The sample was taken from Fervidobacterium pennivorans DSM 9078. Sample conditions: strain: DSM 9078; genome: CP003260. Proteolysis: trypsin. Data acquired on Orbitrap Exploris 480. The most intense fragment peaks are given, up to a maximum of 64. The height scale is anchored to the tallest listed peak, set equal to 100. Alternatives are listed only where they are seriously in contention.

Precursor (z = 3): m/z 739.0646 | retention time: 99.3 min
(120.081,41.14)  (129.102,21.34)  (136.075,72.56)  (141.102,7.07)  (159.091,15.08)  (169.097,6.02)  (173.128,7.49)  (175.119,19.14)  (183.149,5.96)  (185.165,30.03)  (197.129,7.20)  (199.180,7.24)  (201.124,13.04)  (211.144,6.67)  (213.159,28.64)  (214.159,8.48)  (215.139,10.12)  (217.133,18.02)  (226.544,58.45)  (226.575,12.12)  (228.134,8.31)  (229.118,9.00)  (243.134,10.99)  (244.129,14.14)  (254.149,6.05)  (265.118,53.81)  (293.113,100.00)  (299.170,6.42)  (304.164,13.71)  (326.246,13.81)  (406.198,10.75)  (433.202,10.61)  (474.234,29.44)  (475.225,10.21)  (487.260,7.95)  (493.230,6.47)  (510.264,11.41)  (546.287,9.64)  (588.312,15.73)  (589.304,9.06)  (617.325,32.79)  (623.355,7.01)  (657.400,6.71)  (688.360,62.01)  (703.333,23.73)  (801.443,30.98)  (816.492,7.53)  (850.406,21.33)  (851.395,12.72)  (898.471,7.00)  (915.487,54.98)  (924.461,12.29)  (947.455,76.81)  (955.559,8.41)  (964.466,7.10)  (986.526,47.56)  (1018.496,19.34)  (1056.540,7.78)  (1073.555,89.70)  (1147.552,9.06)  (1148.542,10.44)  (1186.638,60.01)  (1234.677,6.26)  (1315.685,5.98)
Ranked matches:
* IVLLSMLGGALEAPFDTSRPQ, near certain
Modifications: none
Elemental formula: C99H163N25O30S
Precursor mass error: +0.1 ppm
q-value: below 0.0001
Protein match: Aspartate carbamoyltransferase (Ferpe_0278, H9UA76)
Residues: 324-344
Organism: Fervidobacterium pennivorans
Observed mass: 2214.172 Da
Order not fixed by the main ion series: I1-V2, L4-M6, L7-A10, S18-R19, P20-Q21
Annotation:
- y2 +PQ, 244.129
- y4 +SR, 487.260
- y5 +T, 588.312
- y6 +D, 703.333
- y7 +F, 850.406
- y8 +P, 947.455
- y8++, 474.234
- y9 +A, 1018.496
- y10 +E, 1147.552
- b2 +IV, 213.159
- b3 +L, 326.246
- b6 +LSM, 657.400
- b10, 955.559
- b19++, 986.526
- a2, 185.165
- int(LGG), 228.134
- int(LGGA), 299.170
- imm F, 120.081